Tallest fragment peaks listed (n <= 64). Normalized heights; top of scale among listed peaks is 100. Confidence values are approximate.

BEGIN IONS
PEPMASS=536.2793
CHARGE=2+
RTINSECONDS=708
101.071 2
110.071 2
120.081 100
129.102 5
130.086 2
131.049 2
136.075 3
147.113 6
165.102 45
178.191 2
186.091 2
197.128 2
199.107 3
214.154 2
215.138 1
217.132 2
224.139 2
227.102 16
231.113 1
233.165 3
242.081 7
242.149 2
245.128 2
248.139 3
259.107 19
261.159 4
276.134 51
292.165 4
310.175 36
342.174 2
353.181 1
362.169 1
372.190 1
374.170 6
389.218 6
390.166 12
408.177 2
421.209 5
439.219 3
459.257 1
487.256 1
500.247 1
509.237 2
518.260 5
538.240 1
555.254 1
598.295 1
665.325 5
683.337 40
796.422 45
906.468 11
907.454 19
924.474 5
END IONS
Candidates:
1) FQLEMYIK	0.80
2) FQLEMIYK	0.15
Precursor neutral mass: 1070.544 Da
Peak annotations under the best match: [(101.071, "immonium Q"), (120.081, "immonium F"), (129.102, "y1-H2O"), (130.086, "y1-NH3"), (136.075, "immonium Y"), (147.113, "y1"), (214.154, "int. QL-CO"), (242.149, "int. QL"), (248.139, "a2"), (259.107, "b2-NH3"), (276.134, "b2"), (342.174, "y5(2+)"), (372.190, "b3-NH3"), (374.170, "int. LEM"), (389.218, "b3"), (500.247, "b4-H2O"), (518.260, "b4"), (665.325, "y5-H2O"), (683.337, "y5"), (796.422, "y6"), (906.468, "y7-H2O"), (924.474, "y7")]

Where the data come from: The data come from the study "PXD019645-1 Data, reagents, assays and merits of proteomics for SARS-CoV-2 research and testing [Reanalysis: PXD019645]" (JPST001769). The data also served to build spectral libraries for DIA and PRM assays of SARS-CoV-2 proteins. Digestion enzyme: trypsin. Note that the instrument was Orbitrap Fusion Lumos.